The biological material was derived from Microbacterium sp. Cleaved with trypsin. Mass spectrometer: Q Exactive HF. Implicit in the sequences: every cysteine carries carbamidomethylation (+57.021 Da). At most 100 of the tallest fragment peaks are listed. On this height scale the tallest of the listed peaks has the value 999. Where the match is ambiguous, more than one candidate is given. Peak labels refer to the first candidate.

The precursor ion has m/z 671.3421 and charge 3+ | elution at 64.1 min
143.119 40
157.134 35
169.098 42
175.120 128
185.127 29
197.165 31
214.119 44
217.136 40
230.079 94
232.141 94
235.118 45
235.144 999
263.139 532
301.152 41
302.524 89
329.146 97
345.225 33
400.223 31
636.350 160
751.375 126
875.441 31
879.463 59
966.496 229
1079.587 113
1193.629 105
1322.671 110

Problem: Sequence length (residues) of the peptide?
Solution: Its length is 19 residues.

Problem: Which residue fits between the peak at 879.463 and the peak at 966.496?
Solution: For a gap of 87.033, the match is serine (S), with residue mass 87.032.

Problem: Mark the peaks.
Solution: y1 +R = 175.120 | y2 +G = 232.141 | y3 +L = 345.225 | y6 +GSF = 636.350 | y7 +D = 751.375 | y8 +K = 879.463 | y9 +S = 966.496 | y10 +L = 1079.587 | y11 +N = 1193.629 | y12 +E = 1322.671 | y17(2+) = 875.441 | b2 +VY = 263.139 | a2 = 235.144 | internal GGV = 214.119 | internal DGG = 230.079 | internal KDG = 301.152 | internal VDGG = 329.146

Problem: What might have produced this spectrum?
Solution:
  VYVDGGVENLSKDGSFLGR - 99%

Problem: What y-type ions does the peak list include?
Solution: y1, y2, y3, y6, y7, y8, y9, y10, y11, y12 and y17.